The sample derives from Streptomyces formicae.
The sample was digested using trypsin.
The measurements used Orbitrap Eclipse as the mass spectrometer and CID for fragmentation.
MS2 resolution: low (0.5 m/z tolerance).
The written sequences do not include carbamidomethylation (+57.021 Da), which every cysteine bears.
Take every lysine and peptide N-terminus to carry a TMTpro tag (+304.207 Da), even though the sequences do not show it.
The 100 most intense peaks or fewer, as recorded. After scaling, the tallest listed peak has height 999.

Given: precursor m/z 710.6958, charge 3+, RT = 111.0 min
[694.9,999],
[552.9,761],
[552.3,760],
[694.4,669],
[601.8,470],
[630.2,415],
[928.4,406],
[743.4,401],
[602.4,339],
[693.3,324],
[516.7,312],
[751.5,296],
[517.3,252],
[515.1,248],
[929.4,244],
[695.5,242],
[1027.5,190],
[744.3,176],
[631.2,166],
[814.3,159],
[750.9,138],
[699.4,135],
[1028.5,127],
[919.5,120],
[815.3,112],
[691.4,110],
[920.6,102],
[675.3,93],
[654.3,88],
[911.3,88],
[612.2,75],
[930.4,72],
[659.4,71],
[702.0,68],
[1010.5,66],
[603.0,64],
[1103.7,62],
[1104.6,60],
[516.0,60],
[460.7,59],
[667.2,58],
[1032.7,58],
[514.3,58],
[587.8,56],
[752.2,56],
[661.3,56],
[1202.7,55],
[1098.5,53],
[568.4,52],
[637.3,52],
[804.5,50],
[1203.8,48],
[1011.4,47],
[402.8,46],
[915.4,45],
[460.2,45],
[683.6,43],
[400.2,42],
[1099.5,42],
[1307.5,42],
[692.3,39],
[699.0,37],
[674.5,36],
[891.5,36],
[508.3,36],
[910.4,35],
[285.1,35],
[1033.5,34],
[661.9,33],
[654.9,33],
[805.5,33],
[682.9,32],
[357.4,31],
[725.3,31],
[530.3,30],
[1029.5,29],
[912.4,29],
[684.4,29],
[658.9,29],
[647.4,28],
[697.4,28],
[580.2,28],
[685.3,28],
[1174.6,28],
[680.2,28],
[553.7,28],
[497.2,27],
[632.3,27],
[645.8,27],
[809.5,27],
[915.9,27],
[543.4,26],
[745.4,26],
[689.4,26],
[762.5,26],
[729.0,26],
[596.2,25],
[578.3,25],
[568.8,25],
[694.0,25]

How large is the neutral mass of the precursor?
Evaluating 3 × (m/z − 1.00728) gives 2129.066 Da.

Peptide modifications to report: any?
No, none.

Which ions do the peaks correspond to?
285.1 y2, 400.2 y3, 515.1 y4, 630.2 y5, 743.4 y6, 814.3 y7, 928.4 y8, 1027.5 y9, 514.3 y9(2+), 1098.5 y10, 578.3 b2, 691.4 b3, 804.5 b4, 919.5 b5, 1032.7 b6, 1103.7 b7, 552.3 b7(2+), 1202.7 b8, 601.8 b8(2+), 694.4 b10(2+), 750.9 b11(2+), 497.2 y4-H2O, 612.2 y5-H2O, 725.3 y6-H2O, 911.3 y8-NH3, 516.0 y4+i, 631.2 y5+i, 692.3 b3+i, 744.3 y6+i, 805.5 b4+i, 912.4 y8-NH3+i, 929.4 y8+i, 1028.5 y9+i, 1033.5 b6+i, 1099.5 y10+i, 1203.8 b8+i

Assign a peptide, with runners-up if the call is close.
#1 SWLLDLAVNALDDDEH (99%)

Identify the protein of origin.
6-phosphogluconate dehydrogenase, decarboxylating (KY5_4064, A0A291QBT1), residues 209 to 224.

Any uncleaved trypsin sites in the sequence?
None present.